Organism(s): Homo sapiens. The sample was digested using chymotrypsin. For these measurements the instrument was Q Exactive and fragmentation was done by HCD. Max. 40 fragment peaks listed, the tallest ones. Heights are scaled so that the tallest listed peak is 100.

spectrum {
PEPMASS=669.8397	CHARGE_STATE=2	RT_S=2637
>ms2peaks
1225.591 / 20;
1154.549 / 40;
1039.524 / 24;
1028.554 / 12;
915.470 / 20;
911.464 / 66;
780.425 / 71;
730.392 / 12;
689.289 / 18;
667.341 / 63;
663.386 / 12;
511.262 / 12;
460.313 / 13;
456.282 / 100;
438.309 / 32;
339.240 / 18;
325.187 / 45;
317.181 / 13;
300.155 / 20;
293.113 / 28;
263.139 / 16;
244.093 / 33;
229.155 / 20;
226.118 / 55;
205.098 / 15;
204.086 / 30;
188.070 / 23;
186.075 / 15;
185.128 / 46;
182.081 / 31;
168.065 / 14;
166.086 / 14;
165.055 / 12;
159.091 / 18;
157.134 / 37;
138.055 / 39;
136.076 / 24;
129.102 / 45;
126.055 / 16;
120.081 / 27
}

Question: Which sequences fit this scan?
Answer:
- LADQMISRIEY - firm

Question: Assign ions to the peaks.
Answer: 182.081 is y1 +Y; 667.341 is y5; 780.425 is y6 +I; 911.464 is y7 +M; 1039.524 is y8 +Q; 1154.549 is y9 +D; 1225.591 is y10 +A; 185.128 is b2 +LA; 300.155 is b3 +D; 915.470 is b8; 1028.554 is b9 +I; 293.113 is y2-H2O; 511.262 is y8-H2O 2+; 157.134 is a2; 244.093 is internal DQ; 136.076 is imm. Y

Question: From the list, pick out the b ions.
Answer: b2, b3, b8 and b9.

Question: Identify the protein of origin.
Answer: Casein kinase I isoform delta (CSNK1D, P48730), residues 108 to 118 (shared; other genes: 3).